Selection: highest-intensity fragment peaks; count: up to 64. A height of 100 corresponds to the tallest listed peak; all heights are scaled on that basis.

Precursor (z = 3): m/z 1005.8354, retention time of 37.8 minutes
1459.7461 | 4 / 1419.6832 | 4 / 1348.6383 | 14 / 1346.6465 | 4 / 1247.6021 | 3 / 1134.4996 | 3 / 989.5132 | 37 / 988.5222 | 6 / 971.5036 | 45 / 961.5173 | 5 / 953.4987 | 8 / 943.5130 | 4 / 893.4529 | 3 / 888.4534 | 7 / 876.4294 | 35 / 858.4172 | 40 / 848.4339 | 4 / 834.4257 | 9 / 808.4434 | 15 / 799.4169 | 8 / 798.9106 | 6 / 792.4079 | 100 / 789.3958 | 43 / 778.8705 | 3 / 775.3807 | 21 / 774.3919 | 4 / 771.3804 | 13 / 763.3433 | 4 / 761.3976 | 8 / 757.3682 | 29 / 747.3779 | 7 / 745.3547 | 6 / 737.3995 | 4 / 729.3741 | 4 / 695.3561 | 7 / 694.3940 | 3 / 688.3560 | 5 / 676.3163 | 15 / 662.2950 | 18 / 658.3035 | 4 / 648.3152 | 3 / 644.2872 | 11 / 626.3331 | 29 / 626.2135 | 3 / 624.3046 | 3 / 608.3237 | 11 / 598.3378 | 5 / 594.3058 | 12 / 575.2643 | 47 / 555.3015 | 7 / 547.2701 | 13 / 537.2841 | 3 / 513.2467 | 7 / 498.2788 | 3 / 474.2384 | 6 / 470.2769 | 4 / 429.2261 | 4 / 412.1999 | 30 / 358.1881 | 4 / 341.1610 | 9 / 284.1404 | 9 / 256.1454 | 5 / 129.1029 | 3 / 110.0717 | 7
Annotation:
y12 1348.6383
y13 1419.6832
y14 2+ 778.8705
b9 1134.4996
b10 1247.6021
b10 2+ 624.3046
b11 1346.6465
b12 1459.7461
b13 2+ 798.9106
b14 2+ 834.4257
y6-NH3 658.3035
y16-NH3 2+ 876.4294
imm H 110.0717
b13 2+ iso1 799.4169
Interpretation: NLREEYDVDLVIHAPFSDLNPASMNR
Posterior probability: 60%
Close rivals: something else, 40%

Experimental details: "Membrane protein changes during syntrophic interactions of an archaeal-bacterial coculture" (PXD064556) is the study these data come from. The study covers Nitratidesulfovibrio vulgaris str. Hildenborough and Methanococcus maripaludis S2. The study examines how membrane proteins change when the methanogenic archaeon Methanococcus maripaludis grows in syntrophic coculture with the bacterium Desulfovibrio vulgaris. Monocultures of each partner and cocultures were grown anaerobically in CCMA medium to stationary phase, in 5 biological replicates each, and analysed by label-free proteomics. The sample: material: whole cells; medium: CCMA medium, anaerobic, 37 °C; time: stationary phase. Digestion of the proteins employed trypsin. Acquisition: HCD on Orbitrap Exploris 480.